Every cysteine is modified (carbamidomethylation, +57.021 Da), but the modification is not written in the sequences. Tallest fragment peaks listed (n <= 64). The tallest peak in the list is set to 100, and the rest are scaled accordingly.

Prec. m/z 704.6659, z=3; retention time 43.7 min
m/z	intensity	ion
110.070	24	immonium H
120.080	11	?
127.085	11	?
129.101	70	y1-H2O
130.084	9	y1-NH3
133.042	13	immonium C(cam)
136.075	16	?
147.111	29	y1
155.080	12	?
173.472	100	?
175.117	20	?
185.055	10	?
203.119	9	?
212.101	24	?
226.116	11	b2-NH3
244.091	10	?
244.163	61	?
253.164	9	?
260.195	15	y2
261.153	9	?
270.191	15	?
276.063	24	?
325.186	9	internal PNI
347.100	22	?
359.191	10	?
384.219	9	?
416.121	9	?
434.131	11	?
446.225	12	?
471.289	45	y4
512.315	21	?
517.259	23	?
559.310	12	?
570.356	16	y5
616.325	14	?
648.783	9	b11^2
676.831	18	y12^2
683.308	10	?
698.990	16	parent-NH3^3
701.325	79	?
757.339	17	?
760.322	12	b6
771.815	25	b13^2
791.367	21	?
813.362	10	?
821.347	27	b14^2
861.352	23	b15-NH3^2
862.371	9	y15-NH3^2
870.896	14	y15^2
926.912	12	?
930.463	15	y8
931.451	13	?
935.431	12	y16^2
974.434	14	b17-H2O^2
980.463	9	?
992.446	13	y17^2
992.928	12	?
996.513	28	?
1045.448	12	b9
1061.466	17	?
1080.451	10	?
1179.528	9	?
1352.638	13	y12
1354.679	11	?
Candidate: KNEDICPSTHNMDVPNIK (prob. 99%)
Molecular formula: C87H142N26O31S2
Explained intensity: 39%
Bond coverage: 11 of 17
Observed mass: 2110.976 Da
Looks chimeric with: CDASLCPPMDNK/2 at m/z 704.29, with y2 261.153, b2 276.063, b3 347.100, b4 434.131, y6 701.325, y9 1061.466

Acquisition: Organism: Labeo rohita. Conditions of this sample: material: intestine tissue; treatment: vehicle (PBS injection); time: 48 hours post infection. The proteins were cleaved with trypsin. Instrument: Orbitrap Fusion (fragmentation by HCD).